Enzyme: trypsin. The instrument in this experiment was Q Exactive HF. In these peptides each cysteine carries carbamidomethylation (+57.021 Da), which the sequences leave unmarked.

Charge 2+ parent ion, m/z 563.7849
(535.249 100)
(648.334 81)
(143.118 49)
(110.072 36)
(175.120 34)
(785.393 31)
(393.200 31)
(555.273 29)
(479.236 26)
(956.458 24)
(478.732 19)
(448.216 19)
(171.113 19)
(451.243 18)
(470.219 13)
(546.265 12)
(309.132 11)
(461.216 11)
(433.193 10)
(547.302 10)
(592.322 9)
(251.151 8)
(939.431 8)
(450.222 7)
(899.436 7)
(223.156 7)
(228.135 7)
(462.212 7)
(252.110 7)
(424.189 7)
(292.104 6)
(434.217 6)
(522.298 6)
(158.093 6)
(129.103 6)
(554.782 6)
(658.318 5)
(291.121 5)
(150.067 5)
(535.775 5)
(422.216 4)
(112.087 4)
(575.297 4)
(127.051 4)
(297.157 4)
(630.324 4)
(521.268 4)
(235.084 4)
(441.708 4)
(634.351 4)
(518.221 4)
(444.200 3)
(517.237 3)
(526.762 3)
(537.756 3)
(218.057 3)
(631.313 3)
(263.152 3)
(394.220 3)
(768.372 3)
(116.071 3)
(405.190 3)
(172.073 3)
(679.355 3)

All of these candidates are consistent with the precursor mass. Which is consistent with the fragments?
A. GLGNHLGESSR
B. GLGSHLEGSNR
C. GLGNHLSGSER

Option C, GLGNHLSGSER. b and y ions that find a matching peak: 13 for A, 7 for B and 15 for C.

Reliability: secure
Marked peaks: 110.072 = immonium H; 112.087 = immonium R-NH3; 143.118 = a2; 158.093 = y1-NH3; 171.113 = b2; 172.073 = internal-GN; 175.120 = y1; 223.156 = internal-HL-CO; 228.135 = b3; 251.151 = internal-HL; 252.110 = internal-NH; 309.132 = internal-GNH; 393.200 = y7^2+; 422.216 = internal-LGNH; 441.708 = y8-NH3^2+; 448.216 = y4; 450.222 = y8^2+; 451.243 = a5; 462.212 = b5-NH3; 470.219 = y9-NH3^2+; 478.732 = y9^2+; 479.236 = b5; 517.237 = y5-H2O; 518.221 = y5-NH3; 526.762 = y10-NH3^2+; 535.249 = y5; 554.782 = parent-H2O^2+; 555.273 = parent-NH3^2+; 575.297 = b6-NH3; 592.322 = b6; 630.324 = y6-H2O; 631.313 = y6-NH3; 648.334 = y6; 679.355 = b7; 768.372 = y7-NH3; 785.393 = y7; 899.436 = y8; 939.431 = y9-NH3; 956.458 = y9